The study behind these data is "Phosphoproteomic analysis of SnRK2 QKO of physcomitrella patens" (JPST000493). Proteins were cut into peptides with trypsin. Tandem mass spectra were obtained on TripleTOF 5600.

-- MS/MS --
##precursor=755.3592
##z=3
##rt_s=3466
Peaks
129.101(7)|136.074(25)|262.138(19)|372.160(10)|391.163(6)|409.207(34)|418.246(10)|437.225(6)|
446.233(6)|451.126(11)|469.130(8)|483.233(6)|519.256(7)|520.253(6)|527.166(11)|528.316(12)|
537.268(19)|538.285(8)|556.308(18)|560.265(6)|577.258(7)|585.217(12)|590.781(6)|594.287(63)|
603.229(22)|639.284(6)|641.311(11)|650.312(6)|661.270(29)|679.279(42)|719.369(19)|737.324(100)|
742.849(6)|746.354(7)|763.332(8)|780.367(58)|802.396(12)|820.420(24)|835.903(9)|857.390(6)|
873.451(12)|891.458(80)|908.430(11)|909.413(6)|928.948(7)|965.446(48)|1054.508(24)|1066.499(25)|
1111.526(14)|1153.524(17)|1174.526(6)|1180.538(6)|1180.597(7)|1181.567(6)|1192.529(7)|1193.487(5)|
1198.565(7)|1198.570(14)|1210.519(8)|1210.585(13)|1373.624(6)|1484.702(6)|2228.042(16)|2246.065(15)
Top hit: KGEQLYTAYGSTGQWGQFDK
Estimated probability: 99%
Precursor error: +0.5 ppm; Backbone bonds with an ion: 14 of 19; Precursor neutral mass: 2263.056 Da; Order taken from the database: K1-L5, D19-K20
Peak labels: y(2) (262.138), y(3) (409.207), y(4) (537.268), y(5) (594.287), y(6) (780.367), y(7) (908.430), y(8) (965.446), y(8)++ (483.233), y(9) (1066.499), y(10) (1153.524), y(10)++ (577.258), y(12) (1373.624), b(5) (556.308), b(6) (719.369), b(7) (820.420), b(8) (891.458), b(8)++ (446.233), b(9) (1054.508), b(10) (1111.526), b(11) (1198.570), b(12)++ (650.312), b(14) (1484.702), b(14)++ (742.849), b(15)++ (835.903), y(1)-H2O (129.101), y(4)-H2O (519.256), y(6)-NH3 (763.332), y(11)-H2O (1192.529), b(7)-H2O (802.396), b(8)-H2O (873.451), b(8)-H2O++ (437.225), b(11)-NH3 (1181.567), b(11)-H2O++ (590.781), b(12)-H2O++ (641.311), a(5) (528.316), internal QFD (391.163), imm Y (136.074)